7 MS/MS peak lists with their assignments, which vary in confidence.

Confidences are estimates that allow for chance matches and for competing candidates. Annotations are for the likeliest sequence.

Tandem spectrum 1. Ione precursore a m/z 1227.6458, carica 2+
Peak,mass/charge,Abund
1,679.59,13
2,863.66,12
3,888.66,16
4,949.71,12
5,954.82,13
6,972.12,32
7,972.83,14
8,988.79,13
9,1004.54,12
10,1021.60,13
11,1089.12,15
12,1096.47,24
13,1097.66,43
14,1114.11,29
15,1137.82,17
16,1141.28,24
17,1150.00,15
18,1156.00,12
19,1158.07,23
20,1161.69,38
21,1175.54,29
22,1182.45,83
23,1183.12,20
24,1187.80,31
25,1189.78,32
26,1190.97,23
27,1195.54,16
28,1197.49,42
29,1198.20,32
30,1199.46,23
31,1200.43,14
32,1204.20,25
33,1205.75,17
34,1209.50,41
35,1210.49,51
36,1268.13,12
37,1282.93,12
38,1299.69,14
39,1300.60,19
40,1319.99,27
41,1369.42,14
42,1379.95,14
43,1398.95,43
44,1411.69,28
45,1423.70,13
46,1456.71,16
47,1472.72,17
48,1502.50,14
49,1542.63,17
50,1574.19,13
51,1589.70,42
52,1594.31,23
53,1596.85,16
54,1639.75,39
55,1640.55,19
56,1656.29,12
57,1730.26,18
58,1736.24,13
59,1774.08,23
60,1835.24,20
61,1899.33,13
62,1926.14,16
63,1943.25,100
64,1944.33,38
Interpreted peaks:
| m/z | ion |
|---|---|
| 863.66 | b9-H2O+ |
| 972.12 | y17++ |
| 1021.60 | y18++ |
| 1097.66 | y9+ |
| 1472.72 | y12+ |
| 1943.25 | y17+ |
| 1944.33 | y17+ isotope |
Possible sequences:
  DLALVPANSTLVYEVEM[Oxidation]ISFVK (prob. 60%)

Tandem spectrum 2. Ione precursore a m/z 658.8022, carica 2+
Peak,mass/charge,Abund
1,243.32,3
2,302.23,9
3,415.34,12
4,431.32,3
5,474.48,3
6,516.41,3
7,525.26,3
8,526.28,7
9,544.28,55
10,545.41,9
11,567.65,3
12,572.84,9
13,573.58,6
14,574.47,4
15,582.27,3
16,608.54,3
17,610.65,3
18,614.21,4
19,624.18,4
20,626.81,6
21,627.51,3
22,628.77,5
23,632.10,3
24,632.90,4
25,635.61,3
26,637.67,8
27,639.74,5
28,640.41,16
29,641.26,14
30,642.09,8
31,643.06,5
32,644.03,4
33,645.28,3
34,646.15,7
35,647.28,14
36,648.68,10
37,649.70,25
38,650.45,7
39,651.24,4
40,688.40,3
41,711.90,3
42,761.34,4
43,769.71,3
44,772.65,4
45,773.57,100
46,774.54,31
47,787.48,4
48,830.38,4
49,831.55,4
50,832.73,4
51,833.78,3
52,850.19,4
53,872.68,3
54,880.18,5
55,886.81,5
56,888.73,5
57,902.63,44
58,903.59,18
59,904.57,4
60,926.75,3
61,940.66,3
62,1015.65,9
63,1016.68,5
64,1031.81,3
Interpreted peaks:
| m/z | ion |
|---|---|
| 302.23 | b3+ |
| 415.34 | b4+ |
| 516.41 | a5+ |
| 526.28 | b5-H2O+ |
| 544.28 | b5+ |
| 545.41 | b5+ isotope |
| 649.70 | prec-H2O++ |
| 773.57 | y7+ |
| 774.54 | y7+ isotope |
| 902.63 | y8+ |
| 903.59 | y8+ isotope |
| 940.66 | b9+ |
| 1015.65 | y9+ |
| 1016.68 | y9+ isotope |
Possible sequences:
  DDALEPADLSDR (prob. 99%)
Chemical formula: C53H85N15O24
Mass error: +0.5 ppm
Intensity explained: 58%

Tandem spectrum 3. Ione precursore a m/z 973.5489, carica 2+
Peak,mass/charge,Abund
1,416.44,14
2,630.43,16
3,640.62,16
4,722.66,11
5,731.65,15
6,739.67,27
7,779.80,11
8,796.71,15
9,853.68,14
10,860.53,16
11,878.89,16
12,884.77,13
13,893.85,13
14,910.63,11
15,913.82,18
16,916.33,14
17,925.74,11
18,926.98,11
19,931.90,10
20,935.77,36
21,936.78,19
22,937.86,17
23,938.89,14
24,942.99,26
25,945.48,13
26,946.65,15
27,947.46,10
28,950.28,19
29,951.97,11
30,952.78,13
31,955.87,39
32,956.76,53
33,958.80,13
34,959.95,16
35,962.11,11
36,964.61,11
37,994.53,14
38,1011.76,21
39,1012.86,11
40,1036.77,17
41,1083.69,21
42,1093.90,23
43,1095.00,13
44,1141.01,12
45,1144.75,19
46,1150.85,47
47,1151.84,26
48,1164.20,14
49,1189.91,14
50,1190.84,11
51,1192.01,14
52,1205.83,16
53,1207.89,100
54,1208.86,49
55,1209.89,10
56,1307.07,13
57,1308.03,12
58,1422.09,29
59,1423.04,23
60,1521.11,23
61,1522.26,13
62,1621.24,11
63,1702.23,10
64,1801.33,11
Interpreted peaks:
| m/z | ion |
|---|---|
| 416.44 | y4+ |
| 640.62 | b6+ |
| 722.66 | b7-NH3+ |
| 731.65 | y7+ |
| 739.67 | b7+ |
| 796.71 | b8+ |
| 853.68 | b9+ |
| 878.89 | y8+ |
| 910.63 | b10+ |
| 935.77 | y9+ |
| 936.78 | y9+ isotope |
| 964.61 | prec-H2O++ |
| 1011.76 | b11+ |
| 1012.86 | b11+ isotope |
| 1036.77 | y10+ |
| 1093.90 | y11+ |
| 1095.00 | y11+ isotope |
| 1150.85 | y12+ |
| 1151.84 | y12+ isotope |
| 1189.91 | y13-H2O+ |
| 1207.89 | y13+ |
| 1208.86 | y13+ isotope |
| 1307.07 | y14+ |
| 1308.03 | y14+ isotope |
| 1422.09 | y15+ |
| 1423.04 | y15+ isotope |
| 1521.11 | y16+ |
| 1522.26 | y16+ isotope |
Possible sequences:
  NLVVVDVGGGTGFTTLGIVK (prob. 99%)
Chemical formula: C88H148N22O27
Mass error: -2.7 ppm
Intensity explained: 53%

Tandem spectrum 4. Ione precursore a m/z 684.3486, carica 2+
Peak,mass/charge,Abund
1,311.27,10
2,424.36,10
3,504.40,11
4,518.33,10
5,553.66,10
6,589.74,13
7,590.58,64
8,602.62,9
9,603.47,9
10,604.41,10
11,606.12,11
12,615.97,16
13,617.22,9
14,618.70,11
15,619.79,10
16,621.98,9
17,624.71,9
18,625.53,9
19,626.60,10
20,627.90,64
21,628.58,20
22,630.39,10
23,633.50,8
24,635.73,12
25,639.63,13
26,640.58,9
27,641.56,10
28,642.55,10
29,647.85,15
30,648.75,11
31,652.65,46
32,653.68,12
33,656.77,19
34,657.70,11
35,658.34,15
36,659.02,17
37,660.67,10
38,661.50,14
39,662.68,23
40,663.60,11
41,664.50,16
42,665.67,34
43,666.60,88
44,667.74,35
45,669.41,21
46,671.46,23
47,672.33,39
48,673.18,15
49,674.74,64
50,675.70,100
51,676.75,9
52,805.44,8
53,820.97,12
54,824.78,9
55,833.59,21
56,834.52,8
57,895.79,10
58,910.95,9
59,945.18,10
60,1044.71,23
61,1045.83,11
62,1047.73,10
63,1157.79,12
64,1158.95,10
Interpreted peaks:
| m/z | ion |
|---|---|
| 627.90 | y11++ |
| 675.70 | prec-H2O++ |
Possible sequences:
  IPISGM[Oxidation]ISQYDK (prob. 90%)
Chemical formula: C60H98N14O20S
Mass error: +1.7 ppm
Intensity explained: 14%

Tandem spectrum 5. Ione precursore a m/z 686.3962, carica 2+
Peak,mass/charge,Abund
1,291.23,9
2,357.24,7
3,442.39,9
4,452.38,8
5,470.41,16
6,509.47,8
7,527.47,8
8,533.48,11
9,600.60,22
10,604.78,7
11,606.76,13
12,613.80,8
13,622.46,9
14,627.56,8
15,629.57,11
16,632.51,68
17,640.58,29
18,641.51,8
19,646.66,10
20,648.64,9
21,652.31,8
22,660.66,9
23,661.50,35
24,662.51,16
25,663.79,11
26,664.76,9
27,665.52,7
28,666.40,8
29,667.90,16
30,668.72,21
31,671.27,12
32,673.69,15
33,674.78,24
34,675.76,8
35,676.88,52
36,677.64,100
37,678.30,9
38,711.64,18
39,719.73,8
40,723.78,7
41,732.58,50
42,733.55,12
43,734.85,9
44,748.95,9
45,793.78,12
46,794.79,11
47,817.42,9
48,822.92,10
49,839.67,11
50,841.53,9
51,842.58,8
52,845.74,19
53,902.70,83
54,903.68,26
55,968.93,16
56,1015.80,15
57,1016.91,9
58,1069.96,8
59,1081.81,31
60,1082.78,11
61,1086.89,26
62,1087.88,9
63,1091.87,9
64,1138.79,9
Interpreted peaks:
| m/z | ion |
|---|---|
| 291.23 | y3+ |
| 442.39 | a5+ |
| 452.38 | b5-H2O+ |
| 470.41 | b5+ |
| 509.47 | b6-H2O+ |
| 527.47 | b6+ |
| 533.48 | y5+ |
| 600.60 | y12++ |
| 640.58 | b7+ |
| 641.51 | b7+ isotope |
| 661.50 | y6+ |
| 662.51 | y6+ isotope |
| 677.64 | prec-H2O++ |
| 711.64 | b8+ |
| 732.58 | y7+ |
| 733.55 | y7+ isotope |
| 839.67 | b9+ |
| 845.74 | y8+ |
| 902.70 | y9+ |
| 903.68 | y9+ isotope |
| 1015.80 | y10+ |
| 1016.91 | y10+ isotope |
| 1081.81 | b11+ |
| 1082.78 | b11+ isotope |
| 1086.89 | y11+ |
| 1087.88 | y11+ isotope |
| 1138.79 | b12+ |
Possible sequences:
  TAIALGIAQELGSK (prob. 99%)
Chemical formula: C60H106N16O20
Mass error: +0.7 ppm
Intensity explained: 56%

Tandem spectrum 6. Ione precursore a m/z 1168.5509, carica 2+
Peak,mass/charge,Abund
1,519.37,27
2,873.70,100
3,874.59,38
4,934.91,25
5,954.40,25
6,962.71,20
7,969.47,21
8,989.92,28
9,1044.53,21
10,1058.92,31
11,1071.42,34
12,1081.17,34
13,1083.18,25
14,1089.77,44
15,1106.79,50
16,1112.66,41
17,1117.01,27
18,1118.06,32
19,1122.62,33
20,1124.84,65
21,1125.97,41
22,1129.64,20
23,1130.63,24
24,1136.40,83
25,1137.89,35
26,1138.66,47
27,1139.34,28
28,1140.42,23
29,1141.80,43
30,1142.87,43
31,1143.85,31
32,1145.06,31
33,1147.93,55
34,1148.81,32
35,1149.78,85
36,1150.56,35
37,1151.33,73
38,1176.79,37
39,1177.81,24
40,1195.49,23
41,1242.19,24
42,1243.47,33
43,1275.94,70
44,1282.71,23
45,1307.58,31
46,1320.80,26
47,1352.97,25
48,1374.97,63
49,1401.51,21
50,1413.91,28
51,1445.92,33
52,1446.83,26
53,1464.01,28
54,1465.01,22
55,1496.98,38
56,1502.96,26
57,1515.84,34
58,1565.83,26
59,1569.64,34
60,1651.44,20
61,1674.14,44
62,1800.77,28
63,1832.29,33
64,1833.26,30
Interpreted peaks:
| m/z | ion |
|---|---|
| 519.37 | y4+ |
| 873.70 | y8+ |
| 874.59 | y8+ isotope |
| 962.71 | b10+ |
| 1089.77 | y10+ |
| 1176.79 | y11+ |
| 1177.81 | y11+ isotope |
| 1275.94 | y12+ |
| 1374.97 | y13+ |
| 1445.92 | y14+ |
| 1464.01 | b15+ |
| 1465.01 | b15+ isotope |
| 1502.96 | y15+ |
| 1674.14 | y17+ |
| 1832.29 | y19+ |
| 1833.26 | y19+ isotope |
Possible sequences:
  FEEVSAGNGAVVSSEPASVNEEK (prob. 90%)
Chemical formula: C98H154N26O40
Mass error: +2.4 ppm
Intensity explained: 28%

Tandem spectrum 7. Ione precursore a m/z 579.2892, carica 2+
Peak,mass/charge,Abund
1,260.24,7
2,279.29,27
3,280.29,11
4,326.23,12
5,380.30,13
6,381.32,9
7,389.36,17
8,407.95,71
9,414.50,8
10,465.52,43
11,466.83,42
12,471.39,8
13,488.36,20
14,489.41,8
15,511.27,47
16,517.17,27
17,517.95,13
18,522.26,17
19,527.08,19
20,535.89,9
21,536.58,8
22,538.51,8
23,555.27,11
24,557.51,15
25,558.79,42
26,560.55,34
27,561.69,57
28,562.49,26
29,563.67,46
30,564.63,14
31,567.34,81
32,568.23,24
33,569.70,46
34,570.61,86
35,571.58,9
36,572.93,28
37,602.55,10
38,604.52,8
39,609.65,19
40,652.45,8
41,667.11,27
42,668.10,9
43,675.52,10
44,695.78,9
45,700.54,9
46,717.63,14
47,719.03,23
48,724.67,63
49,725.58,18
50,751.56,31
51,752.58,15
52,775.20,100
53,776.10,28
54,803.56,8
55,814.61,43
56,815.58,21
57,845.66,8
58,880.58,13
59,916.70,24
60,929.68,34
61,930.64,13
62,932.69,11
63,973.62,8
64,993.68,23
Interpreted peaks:
| m/z | ion |
|---|---|
| 260.24 | y2+ |
| 326.23 | b3-H2O+ |
| 389.36 | y3+ |
| 407.95 | y7++ |
| 465.52 | y8++ |
| 471.39 | y4-NH3+ |
| 488.36 | y4+ |
| 489.41 | y4+ isotope |
| 570.61 | prec-H2O++ |
| 814.61 | y7+ |
| 815.58 | y7+ isotope |
| 929.68 | y8+ |
| 930.64 | y8+ isotope |
Possible sequences:
  EVDPDNVEIK (prob. 99%)
Chemical formula: C49H80N12O20
Mass error: +2.3 ppm
Intensity explained: 24%

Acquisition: The sample is from Selaginella moellendorffii. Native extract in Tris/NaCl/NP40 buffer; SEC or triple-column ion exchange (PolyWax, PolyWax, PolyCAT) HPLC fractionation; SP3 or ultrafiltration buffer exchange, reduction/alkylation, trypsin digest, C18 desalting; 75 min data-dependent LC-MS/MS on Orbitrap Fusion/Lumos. The protein sample was treated with trypsin for digestion. Note that the instrument was Orbitrap Fusion Lumos. Fragment masses are of low resolution, good to about 0.5 m/z.